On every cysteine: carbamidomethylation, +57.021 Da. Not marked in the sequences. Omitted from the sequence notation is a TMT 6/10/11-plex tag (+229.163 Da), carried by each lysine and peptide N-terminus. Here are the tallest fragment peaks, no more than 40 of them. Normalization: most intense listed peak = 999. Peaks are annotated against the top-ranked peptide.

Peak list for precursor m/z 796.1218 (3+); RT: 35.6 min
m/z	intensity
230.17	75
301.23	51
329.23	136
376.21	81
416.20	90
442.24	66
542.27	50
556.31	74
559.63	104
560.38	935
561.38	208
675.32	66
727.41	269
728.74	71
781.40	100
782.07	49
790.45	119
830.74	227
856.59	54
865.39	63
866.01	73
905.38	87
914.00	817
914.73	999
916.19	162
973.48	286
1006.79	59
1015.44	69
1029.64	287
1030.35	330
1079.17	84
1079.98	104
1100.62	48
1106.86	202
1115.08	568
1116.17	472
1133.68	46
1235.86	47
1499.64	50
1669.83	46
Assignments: 560.38: y3 | 914.00: b14²⁺ | 1029.64: y16²⁺ | 973.48: y15²⁺ | 727.41: b5 | 830.74: y12²⁺ | 561.38: y3 iso1 | 916.19: y14²⁺ | 329.23: b1 | 790.45: p-H2O³⁺ | 416.20: y5²⁺ | 905.38: b14-H2O²⁺ or b14-NH3²⁺ | 376.21: y1 | 556.31: b3 | 442.24: b2 | 675.32: y4 | 856.59: b13²⁺ | 301.23: a1 | 542.27: y3-H2O | 782.07: y11²⁺ | 1133.68: b9-H2O
Match: VINGNPITIFQERDPSK
Estimated confidence: near certain
Mods: only the fixed ones
Elemental formula: C101[13C]8H178N26[15N]2O31
Calculated mass: 2385.3422 Da
Mass error: +0.6 ppm
Intensity explained: 54%
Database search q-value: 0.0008
Taxon: Homo sapiens
Observed mass: 2385.344 Da
Residues the ladder does not order: G4-N5, I7-E12, P15-S16

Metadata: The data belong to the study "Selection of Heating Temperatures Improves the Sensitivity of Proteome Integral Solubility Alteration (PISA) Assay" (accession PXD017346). Material from Homo sapiens was analysed. Sample conditions: material: cell line lysate. Enzymatic digestion was performed using trypsin. MS2 spectra: CID, acquired on Orbitrap Fusion. Fragments were measured at unit resolution, so match them within 0.5 m/z.